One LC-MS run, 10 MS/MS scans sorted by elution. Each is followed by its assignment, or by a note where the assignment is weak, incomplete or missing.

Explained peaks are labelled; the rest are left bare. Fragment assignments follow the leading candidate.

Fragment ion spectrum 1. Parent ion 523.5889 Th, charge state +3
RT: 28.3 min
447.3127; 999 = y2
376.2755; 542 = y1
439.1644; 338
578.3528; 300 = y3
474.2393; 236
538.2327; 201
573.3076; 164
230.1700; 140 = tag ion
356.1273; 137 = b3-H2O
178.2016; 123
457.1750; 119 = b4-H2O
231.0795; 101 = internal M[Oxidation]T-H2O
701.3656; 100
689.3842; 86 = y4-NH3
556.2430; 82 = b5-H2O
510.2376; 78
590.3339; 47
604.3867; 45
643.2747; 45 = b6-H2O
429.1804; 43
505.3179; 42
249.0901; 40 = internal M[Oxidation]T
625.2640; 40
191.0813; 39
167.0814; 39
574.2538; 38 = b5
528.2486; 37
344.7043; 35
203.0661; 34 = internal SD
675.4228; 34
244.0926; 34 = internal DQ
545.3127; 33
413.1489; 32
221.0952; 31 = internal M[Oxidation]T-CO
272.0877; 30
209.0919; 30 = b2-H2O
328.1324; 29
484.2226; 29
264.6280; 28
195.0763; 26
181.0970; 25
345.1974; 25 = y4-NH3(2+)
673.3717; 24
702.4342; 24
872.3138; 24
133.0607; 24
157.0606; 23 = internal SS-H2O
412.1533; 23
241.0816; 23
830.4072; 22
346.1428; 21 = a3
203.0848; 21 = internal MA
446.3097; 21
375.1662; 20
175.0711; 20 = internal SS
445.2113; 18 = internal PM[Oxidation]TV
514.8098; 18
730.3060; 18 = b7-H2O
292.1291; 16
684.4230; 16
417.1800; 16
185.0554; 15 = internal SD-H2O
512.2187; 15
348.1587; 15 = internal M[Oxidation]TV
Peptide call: EPM[Oxidation]TVSSDQMAK[TMT6plex]
Chance of being right: 80%
Precursor neutral mass: 1567.745 Da

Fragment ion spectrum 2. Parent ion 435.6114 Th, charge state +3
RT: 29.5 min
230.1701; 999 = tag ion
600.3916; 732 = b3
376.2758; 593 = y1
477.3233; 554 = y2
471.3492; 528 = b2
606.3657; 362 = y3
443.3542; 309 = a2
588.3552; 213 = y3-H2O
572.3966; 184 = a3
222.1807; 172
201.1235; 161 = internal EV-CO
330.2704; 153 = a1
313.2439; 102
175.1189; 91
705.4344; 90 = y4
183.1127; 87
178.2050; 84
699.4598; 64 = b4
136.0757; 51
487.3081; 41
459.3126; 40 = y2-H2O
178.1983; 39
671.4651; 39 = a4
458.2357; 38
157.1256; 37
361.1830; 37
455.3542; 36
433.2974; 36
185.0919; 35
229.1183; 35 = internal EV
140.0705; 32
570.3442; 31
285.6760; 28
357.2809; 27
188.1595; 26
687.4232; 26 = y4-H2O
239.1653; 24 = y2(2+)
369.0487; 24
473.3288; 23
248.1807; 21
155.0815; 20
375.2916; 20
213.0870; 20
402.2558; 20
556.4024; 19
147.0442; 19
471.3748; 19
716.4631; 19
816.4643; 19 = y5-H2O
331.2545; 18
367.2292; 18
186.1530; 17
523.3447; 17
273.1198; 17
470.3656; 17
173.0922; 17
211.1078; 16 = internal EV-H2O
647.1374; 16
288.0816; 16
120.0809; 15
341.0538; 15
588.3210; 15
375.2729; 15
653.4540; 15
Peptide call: K[TMT6plex]IEVETK[TMT6plex]
Chance of being right: 75%
Precursor neutral mass: 1303.812 Da

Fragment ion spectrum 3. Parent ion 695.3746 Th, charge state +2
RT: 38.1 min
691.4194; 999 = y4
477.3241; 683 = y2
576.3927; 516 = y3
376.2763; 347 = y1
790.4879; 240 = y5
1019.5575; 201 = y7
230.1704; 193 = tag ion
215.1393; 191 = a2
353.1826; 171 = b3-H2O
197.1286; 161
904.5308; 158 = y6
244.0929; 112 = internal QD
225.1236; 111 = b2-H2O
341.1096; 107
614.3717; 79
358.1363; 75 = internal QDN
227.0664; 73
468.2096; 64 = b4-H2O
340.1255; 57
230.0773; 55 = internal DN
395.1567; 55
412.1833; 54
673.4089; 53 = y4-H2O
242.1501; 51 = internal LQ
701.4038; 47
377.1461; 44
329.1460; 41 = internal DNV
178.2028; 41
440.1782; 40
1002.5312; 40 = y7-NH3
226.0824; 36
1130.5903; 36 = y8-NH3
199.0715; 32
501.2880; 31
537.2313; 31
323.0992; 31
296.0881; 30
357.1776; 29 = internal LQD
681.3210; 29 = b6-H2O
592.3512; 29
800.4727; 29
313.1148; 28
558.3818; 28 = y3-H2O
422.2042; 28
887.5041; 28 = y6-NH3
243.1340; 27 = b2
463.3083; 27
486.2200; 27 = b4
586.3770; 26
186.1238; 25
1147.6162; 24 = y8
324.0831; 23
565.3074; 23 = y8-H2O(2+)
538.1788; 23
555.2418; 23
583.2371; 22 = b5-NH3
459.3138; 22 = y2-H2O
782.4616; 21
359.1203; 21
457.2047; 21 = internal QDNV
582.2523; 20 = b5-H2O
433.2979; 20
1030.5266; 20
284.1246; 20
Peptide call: ELQDNVDVTK[TMT6plex]
Chance of being right: 99%
Mods: a TMT 6/10/11-plex tag on K10; Elemental formula: C56[13C]4H101N14[15N]O22; Precursor neutral mass: 1388.735 Da

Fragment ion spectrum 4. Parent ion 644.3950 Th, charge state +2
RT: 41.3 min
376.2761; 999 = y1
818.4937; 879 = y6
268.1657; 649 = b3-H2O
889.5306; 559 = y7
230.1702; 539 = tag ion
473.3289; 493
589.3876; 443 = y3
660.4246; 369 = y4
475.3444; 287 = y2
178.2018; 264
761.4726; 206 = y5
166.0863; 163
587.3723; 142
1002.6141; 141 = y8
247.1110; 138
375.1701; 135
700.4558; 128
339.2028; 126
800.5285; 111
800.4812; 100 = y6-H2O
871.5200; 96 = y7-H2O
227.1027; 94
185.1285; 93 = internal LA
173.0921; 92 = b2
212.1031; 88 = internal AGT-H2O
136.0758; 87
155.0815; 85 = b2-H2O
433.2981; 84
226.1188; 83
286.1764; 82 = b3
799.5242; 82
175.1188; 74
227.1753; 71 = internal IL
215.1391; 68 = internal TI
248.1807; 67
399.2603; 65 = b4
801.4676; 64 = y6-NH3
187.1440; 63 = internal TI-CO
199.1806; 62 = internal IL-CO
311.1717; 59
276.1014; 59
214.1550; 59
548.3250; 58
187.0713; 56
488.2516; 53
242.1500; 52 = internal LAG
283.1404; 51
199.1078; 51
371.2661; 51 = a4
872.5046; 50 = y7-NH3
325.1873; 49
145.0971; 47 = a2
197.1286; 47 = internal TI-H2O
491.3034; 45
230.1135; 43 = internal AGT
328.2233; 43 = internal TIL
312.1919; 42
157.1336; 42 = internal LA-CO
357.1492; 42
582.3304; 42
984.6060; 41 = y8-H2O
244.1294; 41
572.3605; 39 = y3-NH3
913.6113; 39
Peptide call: ATILAGTANVK[TMT6plex]
Chance of being right: 99%
Mods: a TMT 6/10/11-plex tag on K11; Elemental formula: C54[13C]4H103N14[15N]O17; Precursor neutral mass: 1286.775 Da

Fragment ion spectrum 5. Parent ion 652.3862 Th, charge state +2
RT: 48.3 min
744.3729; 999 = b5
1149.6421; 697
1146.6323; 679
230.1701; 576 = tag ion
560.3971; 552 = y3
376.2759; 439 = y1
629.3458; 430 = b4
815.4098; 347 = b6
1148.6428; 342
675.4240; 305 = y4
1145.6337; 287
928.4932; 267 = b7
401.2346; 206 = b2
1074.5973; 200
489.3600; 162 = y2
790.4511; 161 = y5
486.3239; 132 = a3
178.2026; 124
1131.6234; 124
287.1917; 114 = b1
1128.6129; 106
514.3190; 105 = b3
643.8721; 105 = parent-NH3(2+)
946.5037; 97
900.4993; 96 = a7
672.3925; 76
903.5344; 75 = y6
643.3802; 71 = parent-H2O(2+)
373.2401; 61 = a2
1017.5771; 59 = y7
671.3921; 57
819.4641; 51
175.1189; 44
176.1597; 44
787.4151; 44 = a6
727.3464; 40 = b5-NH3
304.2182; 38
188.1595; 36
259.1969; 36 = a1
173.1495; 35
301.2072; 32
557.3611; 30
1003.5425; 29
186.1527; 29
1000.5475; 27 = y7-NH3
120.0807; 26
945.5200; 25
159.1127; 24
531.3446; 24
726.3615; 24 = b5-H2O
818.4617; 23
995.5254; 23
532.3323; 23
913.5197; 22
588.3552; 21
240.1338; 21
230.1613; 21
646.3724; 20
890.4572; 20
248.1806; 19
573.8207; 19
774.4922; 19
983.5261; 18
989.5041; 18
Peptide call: [TMT6plex]-GNLDDALK[TMT6plex]
Chance of being right: 99%
Mods: a TMT 6/10/11-plex tag on the N-terminus and a TMT 6/10/11-plex tag on K8; Elemental formula: C51[13C]8H100N12[15N]2O18; Precursor neutral mass: 1302.758 Da

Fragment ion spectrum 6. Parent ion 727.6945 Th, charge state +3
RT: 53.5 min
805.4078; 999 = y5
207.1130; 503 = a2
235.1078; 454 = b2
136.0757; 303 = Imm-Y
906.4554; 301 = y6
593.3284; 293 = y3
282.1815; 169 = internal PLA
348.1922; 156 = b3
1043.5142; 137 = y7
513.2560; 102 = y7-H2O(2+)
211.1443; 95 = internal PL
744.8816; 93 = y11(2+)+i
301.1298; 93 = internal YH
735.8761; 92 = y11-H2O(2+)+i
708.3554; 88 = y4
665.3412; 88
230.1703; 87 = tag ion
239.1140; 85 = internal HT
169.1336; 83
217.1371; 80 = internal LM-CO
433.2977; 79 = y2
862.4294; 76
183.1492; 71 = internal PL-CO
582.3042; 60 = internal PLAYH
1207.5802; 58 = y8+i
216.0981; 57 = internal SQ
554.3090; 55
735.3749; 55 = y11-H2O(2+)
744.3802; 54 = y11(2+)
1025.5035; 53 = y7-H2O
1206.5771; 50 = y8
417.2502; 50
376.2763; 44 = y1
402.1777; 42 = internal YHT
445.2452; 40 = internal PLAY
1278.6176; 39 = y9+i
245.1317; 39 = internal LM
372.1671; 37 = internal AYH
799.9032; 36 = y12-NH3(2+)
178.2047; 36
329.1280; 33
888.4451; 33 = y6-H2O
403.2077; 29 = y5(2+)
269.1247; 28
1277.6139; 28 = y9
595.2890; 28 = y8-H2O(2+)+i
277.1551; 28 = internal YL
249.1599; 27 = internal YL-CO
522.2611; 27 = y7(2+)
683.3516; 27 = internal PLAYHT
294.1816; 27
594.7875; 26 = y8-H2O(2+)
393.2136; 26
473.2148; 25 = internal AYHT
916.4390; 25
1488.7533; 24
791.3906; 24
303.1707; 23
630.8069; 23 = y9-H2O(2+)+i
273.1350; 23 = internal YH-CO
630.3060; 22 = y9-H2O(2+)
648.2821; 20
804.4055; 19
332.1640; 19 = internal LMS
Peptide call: AYLMSQPLAYHTPDC[Carbamidomethyl]GK[TMT6plex]
Chance of being right: 99%
Mods: carbamidomethylation on C15 and a TMT 6/10/11-plex tag on K17; Elemental formula: C94[13C]4H150N23[15N]O28S2; Precursor neutral mass: 2180.062 Da

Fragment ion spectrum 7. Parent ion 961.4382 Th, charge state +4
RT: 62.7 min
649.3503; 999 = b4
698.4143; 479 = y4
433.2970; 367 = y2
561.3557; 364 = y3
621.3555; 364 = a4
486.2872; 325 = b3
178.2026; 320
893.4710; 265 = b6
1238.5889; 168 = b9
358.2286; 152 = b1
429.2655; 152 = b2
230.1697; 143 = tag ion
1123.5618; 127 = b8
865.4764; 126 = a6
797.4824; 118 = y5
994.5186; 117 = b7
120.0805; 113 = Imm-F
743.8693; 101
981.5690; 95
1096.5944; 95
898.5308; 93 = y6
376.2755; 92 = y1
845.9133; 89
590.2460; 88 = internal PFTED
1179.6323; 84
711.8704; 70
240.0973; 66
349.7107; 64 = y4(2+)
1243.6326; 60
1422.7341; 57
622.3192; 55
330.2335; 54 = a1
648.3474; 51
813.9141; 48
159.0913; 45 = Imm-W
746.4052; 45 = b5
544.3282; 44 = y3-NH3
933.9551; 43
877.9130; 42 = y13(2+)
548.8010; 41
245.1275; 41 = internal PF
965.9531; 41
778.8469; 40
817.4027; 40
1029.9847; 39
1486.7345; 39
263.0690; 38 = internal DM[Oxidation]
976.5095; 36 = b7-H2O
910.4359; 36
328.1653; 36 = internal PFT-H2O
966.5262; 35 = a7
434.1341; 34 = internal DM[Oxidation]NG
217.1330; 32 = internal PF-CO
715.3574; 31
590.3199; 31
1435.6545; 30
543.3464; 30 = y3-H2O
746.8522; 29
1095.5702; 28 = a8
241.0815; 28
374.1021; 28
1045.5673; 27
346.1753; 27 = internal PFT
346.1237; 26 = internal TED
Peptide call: [TMT6plex]-QAGYPFTEDM[Oxidation]NGFQQEGFGWM[Dioxidation]DMTVHQGK[TMT6plex]
Chance of being right: 30%
Runners-up: [TMT6plex]-QAGYPFTEDM[Oxidation]NGFQQEGFGW[Dioxidation]MDMTVHQGK[TMT6plex] (prob. 25%); [TMT6plex]-QAGYPFTEDM[Oxidation]NGFQQEGFGWMDM[Dioxidation]TVHQGK[TMT6plex] (prob. 20%); [TMT6plex]-QAGYPFTEDMNGFQQEGFGW[Dioxidation]MDM[Oxidation]TVHQGK[TMT6plex] (prob. 10%)
The peaks do not settle the modification site.
Precursor neutral mass: 3841.724 Da

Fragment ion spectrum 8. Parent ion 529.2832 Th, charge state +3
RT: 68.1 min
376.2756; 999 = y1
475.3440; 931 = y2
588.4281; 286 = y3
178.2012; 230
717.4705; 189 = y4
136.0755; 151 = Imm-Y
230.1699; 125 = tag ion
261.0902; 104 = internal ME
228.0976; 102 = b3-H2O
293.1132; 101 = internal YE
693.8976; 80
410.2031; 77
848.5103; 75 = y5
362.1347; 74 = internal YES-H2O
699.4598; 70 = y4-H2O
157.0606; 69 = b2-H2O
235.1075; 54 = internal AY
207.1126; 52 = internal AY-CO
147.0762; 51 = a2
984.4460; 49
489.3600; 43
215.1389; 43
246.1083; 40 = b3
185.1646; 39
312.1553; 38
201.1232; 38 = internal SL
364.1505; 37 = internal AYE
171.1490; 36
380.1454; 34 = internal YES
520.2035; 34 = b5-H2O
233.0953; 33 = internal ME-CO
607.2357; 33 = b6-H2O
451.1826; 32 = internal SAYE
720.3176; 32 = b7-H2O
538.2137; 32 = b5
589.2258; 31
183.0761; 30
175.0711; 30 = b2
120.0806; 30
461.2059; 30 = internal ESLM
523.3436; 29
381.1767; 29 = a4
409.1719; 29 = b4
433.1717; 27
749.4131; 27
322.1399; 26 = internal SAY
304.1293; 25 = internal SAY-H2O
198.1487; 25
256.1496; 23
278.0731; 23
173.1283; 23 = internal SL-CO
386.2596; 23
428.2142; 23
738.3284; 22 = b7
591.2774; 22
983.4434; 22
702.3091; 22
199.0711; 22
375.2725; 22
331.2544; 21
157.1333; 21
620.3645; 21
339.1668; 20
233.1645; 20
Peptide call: SSAYESLMEIVK[TMT6plex]
Chance of being right: 99%
Mods: a TMT 6/10/11-plex tag on K12; Elemental formula: C67[13C]4H117N14[15N]O23S; Precursor neutral mass: 1584.828 Da

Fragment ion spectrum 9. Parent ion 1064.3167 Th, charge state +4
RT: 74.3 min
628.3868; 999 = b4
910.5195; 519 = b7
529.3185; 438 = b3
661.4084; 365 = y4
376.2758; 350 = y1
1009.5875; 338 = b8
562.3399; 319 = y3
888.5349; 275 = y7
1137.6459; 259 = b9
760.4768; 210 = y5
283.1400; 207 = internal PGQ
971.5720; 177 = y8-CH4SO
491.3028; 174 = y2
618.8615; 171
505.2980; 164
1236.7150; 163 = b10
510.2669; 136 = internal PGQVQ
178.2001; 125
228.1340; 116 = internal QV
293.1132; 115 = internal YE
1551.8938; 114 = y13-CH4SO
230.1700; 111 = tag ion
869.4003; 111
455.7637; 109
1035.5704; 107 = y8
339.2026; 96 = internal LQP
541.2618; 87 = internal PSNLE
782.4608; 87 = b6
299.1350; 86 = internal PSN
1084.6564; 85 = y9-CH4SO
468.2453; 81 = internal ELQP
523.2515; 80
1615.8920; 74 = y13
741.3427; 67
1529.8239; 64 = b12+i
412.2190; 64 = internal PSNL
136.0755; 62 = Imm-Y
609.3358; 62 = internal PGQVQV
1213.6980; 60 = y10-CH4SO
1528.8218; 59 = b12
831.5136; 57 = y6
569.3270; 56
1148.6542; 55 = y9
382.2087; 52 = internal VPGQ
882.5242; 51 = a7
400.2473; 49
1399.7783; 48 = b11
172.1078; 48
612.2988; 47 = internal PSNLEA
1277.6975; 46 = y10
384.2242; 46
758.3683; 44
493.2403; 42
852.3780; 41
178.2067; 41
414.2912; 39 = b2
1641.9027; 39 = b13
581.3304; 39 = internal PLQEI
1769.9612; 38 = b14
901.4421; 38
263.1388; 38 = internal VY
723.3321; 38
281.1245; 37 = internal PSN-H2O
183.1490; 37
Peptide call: [TMT6plex]-AIDVPGQVQVYELQPSNLEAEQPLQEIM[Oxidation]GAVVADK[TMT6plex] via the M+1 peak
Chance of being right: 98%
Mods: a TMT 6/10/11-plex tag on the N-terminus, oxidation on M28 and a TMT 6/10/11-plex tag on K35; Elemental formula: C182[13C]8H308N44[15N]2O61S; Precursor neutral mass: 4253.238 Da (M+1 peak)

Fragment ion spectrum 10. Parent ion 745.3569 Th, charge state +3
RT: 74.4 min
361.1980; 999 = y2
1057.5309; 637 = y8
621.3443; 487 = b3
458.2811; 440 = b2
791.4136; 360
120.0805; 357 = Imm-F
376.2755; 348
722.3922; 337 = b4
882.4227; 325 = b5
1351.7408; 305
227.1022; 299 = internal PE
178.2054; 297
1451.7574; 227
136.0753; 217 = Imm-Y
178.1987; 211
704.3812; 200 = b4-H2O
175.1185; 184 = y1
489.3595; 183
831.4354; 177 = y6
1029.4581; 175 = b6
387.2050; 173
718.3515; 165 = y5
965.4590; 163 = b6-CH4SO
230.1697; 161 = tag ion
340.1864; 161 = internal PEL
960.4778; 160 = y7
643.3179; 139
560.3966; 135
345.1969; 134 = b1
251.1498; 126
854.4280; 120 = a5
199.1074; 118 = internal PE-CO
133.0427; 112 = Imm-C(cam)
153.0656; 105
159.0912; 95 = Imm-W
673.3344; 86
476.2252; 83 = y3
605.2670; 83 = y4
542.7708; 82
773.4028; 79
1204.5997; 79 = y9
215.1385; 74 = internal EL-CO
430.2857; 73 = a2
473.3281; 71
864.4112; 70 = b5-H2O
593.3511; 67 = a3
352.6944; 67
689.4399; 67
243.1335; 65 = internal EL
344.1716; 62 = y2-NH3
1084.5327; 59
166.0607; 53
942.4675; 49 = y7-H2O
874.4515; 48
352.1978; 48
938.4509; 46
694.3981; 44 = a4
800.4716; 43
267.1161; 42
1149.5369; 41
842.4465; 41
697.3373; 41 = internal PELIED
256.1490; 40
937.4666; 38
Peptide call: [TMT6plex]-DLYTC[Carbamidomethyl]M[Oxidation]FPELIEDWR via the M+1 peak
Chance of being right: 99%
Mods: a TMT 6/10/11-plex tag on the N-terminus, carbamidomethylation on C5 and oxidation on M6; Elemental formula: C98[13C]4H150N21[15N]O30S2; Precursor neutral mass: 2233.049 Da (M+1 peak)

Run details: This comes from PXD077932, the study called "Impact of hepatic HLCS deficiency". Sample from Mus musculus. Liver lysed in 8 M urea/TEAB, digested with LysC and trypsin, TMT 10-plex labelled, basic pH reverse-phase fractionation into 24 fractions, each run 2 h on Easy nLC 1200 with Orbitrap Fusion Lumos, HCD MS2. Experimental condition: run type: fraction series; material: liver; genotype: Hlcs floxed; time: 24 h fasted; tmt mix: eGFP-injected control and iCre-injected Hlcs liver knockout; fraction: 13. Enzyme used for proteolysis: trypsin. Run on Orbitrap Fusion Lumos, fragmented with HCD.